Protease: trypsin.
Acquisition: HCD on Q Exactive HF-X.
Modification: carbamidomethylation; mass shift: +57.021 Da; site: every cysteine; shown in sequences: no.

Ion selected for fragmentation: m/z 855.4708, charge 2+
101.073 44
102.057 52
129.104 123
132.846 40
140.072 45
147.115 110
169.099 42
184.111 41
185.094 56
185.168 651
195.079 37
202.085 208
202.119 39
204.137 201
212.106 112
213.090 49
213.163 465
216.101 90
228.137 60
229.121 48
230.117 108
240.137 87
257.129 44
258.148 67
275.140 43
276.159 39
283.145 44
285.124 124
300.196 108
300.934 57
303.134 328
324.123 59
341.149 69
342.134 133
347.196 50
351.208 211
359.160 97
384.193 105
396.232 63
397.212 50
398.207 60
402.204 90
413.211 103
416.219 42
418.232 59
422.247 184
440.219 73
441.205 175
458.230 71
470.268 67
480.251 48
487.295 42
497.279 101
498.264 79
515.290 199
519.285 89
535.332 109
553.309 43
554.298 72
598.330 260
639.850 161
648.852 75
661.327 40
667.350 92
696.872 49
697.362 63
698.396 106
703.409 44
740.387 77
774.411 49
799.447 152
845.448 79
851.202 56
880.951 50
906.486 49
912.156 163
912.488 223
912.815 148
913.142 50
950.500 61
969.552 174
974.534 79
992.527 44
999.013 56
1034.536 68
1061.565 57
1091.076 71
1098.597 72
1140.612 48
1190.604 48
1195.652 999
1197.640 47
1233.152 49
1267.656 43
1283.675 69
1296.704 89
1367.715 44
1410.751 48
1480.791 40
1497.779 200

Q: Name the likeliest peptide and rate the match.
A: IVSNTPEGLTYLAFGK, probability 99%

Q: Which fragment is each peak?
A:
imm(E) 102.057
y1-H2O 129.104
y1 147.115
a2 185.168
internal SN 202.085
y2 204.137
b2 213.163
internal NT 216.101
internal SNT-H2O 285.124
b3 300.196
internal SNT 303.134
y3 351.208
b4-H2O 396.232
b4-NH3 397.212
internal VSNT 402.204
y4 422.247
a5 487.295
b5-H2O 497.279
b5-NH3 498.264
b5 515.290
y5 535.332
y11^2 598.330
y12-H2O^2 639.850
y12^2 648.852
internal PEGLTY 661.327
y13-H2O^2 696.872
y13-NH3^2 697.362
y6 698.396
y14-H2O^2 740.387
y7 799.447
y9 969.552
y10 1098.597
y11 1195.652
y12 1296.704
y13 1410.751
y14 1497.779

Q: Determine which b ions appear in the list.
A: b2, b3 and b5.